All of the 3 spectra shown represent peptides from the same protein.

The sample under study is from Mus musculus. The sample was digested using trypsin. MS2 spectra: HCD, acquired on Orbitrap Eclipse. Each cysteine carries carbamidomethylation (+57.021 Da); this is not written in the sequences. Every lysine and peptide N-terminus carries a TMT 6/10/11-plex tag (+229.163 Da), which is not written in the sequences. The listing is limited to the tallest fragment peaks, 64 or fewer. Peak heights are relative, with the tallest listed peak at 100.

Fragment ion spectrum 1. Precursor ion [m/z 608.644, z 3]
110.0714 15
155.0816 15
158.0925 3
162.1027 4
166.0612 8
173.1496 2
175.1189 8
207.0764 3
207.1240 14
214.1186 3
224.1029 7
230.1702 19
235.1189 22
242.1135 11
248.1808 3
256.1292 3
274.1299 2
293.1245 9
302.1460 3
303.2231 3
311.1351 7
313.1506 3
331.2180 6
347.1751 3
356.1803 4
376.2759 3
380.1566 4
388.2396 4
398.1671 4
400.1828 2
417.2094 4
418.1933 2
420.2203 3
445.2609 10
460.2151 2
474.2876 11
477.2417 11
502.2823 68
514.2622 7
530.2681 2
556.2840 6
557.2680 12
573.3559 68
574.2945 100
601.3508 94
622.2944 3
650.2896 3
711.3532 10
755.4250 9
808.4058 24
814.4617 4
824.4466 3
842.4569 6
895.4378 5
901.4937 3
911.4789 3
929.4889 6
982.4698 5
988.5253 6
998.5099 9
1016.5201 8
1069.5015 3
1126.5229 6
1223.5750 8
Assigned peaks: y1 +R (175.1189), y4 +TGS (420.2203), y5 +G (477.2417), y6 +P (574.2945), y7 +H (711.3532), y7^2 (356.1803), y8 +P (808.4058), y9 +S (895.4378), y10 +S (982.4698), y11 +S (1069.5015), y12 +G (1126.5229), y13 +P (1223.5750), b1 +T (331.2180), b2 +G (388.2396), b3 +G (445.2609), b4 +G (502.2823), b5 +V (601.3508), b7 +PG (755.4250), b8 +S (842.4569), b9 +S (929.4889), b10 +S (1016.5201), y1-NH3 (158.0925), y3-NH3 (302.1460), y5-NH3 (460.2151), y6-H2O (556.2840), y6-NH3 (557.2680), y7-H2O^2 (347.1751), b8-H2O (824.4466), b9-H2O (911.4789), b10-H2O (998.5099), a1 (303.2231), a4 (474.2876), a5 (573.3559), a8 (814.4617), a9 (901.4937), a10 (988.5253), int. PG (155.0816), int. PH-CO (207.1240), int. GGV (214.1186), int. PGS-H2O (224.1029), int. PH (235.1189), int. PGS (242.1135), int. PGT (256.1292), int. PGTG (313.1506), int. PGTGS (400.1828), imm. H (110.0714), cleaved tag (230.1702)
First choice: TGGGVPGSSSPHPGTGSR (0.99)

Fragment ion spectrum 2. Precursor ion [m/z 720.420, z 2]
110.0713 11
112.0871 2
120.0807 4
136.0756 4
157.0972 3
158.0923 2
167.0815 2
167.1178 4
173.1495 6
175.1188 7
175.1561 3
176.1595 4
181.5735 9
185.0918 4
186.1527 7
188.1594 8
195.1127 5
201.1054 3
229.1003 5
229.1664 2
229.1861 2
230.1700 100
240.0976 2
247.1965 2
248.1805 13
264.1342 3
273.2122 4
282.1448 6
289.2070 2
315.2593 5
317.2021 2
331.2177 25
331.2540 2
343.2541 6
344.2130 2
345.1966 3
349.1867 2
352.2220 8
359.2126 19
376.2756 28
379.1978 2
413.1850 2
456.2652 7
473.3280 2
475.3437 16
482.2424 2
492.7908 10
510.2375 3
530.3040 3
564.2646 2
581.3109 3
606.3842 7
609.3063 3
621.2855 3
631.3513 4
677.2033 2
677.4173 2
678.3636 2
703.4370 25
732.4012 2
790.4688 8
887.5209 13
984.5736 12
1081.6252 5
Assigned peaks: y1 +K (376.2756), y2 +V (475.3437), y3 +M (606.3842), y4 +P (703.4370), y4^2 (352.2220), y5 +S (790.4688), y6 +P (887.5209), y7 +P (984.5736), y7^2 (492.7908), y8 +P (1081.6252), b1 +E (359.2126), b2 +P (456.2652), a1 (331.2177), int. PPS-H2O (264.1342), int. PPS (282.1448), int. PPPS (379.1978), int. PSPM (413.1850), int. PPSPM (510.2375), int. PPSPMV (609.3063), cleaved tag (230.1700)
First choice: EPPPSPMVK (0.99)

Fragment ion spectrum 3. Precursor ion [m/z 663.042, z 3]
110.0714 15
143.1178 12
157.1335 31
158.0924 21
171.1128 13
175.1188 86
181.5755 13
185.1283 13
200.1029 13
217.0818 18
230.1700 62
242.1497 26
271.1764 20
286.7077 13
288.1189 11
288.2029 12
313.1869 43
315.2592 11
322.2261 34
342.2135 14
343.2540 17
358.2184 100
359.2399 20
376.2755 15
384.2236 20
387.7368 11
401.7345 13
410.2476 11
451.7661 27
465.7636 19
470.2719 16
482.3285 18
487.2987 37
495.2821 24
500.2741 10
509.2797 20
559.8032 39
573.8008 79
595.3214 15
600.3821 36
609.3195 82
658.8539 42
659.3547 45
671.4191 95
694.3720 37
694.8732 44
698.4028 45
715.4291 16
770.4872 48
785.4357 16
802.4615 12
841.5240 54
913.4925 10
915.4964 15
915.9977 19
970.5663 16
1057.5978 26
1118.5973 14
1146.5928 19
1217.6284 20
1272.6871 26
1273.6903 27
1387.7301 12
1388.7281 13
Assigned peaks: y1 +R (175.1188), y2 +I (288.2029), y3 +A (359.2399), y4 +Q (487.2987), y5 +I (600.3821), y6 +A (671.4191), y7 +V (770.4872), y8 +A (841.5240), y9 +E (970.5663), y10 +S (1057.5978), y12 +SQ (1272.6871), b1 +L (343.2540), b4 +RTD (715.4291), b4^2 (358.2184), b5 +S (802.4615), b5^2 (401.7345), b6^2 +Q (465.7636), b7^2 +S (509.2797), b8 +E (1146.5928), b8^2 (573.8008), b9 +A (1217.6284), b9^2 (609.3195), b10^2 +V (658.8539), b11 +A (1387.7301), b11^2 (694.3720), y1-NH3 (158.0924), y2-NH3 (271.1764), y3-NH3 (342.2135), y4-NH3 (470.2719), b2-NH3 (482.3285), b4-NH3 (698.4028), b5-NH3 (785.4357), b6-NH3 (913.4925), b7-H2O^2 (500.2741), a1 (315.2592), a8 (1118.5973), int. AV-CO (143.1178), int. AI-CO (157.1335), int. AV (171.1128), int. AI (185.1283), int. QA (200.1029), int. TD (217.0818), int. IQ (242.1497), int. SEA (288.1189), int. AIQ (313.1869), int. AIQA (384.2236), cleaved tag (230.1700), b10^2 13C (659.3547), b11^2 13C (694.8732), y12 13C (1273.6903), b11 13C (1388.7281)
First choice: LRTDSQSEAVAIQAIR (0.99)

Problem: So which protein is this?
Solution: Arf-GAP with GTPase, ANK repeat and PH domain-containing protein 2 (Agap2, Q3UHD9).

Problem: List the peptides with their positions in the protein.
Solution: TGGGVPGSSSPHPGTGSR (159-176), EPPPSPMVK (817-825), LRTDSQSEAVAIQAIR (917-932).

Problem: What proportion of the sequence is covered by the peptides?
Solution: 43 of 1186 residues; coverage 4%.